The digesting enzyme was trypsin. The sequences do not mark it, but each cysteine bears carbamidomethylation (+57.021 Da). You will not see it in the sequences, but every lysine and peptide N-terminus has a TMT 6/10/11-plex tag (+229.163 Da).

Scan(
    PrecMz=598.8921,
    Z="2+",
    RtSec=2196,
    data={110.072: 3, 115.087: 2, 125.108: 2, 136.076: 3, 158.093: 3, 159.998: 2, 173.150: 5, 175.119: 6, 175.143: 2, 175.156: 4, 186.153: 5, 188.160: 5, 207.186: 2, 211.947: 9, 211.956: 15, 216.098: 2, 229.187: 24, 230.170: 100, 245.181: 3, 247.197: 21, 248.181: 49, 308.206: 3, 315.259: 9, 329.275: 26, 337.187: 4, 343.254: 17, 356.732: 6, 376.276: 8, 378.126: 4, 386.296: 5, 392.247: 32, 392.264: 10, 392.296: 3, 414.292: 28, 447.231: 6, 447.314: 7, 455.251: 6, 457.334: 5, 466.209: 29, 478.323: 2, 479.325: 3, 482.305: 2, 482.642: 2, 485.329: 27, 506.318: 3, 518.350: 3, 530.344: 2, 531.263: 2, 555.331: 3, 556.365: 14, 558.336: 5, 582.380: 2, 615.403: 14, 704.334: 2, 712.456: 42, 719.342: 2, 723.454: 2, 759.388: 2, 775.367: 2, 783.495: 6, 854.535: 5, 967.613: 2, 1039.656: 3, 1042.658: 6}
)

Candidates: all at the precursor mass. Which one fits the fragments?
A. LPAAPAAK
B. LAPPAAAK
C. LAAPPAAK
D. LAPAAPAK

Answer: C
Compare the matched b and y ions: 8 for A, 8 for B, 14 for C and 10 for D.

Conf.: high
Assigned peaks: whole tag = 230.17; y(5)+ = 712.46; y(6)++ = 392.25; b(2)+ = 414.29; b(3)+ = 485.33; b(1)+ = 343.25; y(4)+ = 615.40; a(1)+ = 315.26; y(1)+ = 376.28; y(2)+ = 447.31; y(6)+ = 783.50; y(5)++ = 356.73; y(7)+ = 854.54; a(3)+ = 457.33; a(2)+ = 386.30; int. AAPP = 337.19; y(4)++ = 308.21; y(3)+ = 518.35; b(4)+ = 582.38